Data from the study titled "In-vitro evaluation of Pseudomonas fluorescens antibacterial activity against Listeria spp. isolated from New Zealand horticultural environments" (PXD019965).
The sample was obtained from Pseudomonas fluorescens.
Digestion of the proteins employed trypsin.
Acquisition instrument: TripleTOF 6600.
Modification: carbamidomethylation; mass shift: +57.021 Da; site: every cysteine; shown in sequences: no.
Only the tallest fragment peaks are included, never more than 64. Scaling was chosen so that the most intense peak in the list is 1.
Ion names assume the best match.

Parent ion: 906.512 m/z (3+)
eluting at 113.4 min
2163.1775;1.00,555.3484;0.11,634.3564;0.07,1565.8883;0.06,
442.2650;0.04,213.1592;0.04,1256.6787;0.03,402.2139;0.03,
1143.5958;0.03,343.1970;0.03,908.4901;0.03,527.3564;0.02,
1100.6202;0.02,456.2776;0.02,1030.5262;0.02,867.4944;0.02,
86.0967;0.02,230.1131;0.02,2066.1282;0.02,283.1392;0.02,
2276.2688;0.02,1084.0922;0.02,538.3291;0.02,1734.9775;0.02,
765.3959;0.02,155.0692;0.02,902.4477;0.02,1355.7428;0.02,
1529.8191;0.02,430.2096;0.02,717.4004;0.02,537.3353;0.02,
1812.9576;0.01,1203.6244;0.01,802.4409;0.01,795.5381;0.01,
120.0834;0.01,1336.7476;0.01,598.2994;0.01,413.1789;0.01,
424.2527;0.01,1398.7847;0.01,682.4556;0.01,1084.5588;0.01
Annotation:
634.3564	y6+
765.3959	y7+ +M
902.4477	y8+ +H
1030.5262	y9+ +Q
1143.5958	y10+ +I
1256.6787	y11+ +L
1355.7428	y12+ +V
1565.8883	y14+ +PI
867.4944	y16++ +PA
2066.1282	y19+ +ANF
2163.1775	y20+ +P
2276.2688	y21+ +L
213.1592	b2+ +VL
442.2650	b4+ +TQ
555.3484	b5+ +L
424.2527	b4-H2O+
537.3353	b5-H2O+
538.3291	b5-NH3+
527.3564	a5+
230.1131	internal TQ
283.1392	internal PAN
343.1970	internal LTQ
430.2096	internal PANF
598.2994	internal PANFPA
86.0967	immonium L/I
120.0834	immonium F
Sequence: VLTQLPANFPAPIVLIQHMPAAFTK - strong, 90%; VLTQLPANFPAPLVLIQHMPAAFTK - very weak, 5%
Modified residues: none
Elemental formula: C129H205N31O31S
Share of listed intensity explained: 86%
Cleavages seen: 13 of 24
Measured neutral mass: 2716.514 Da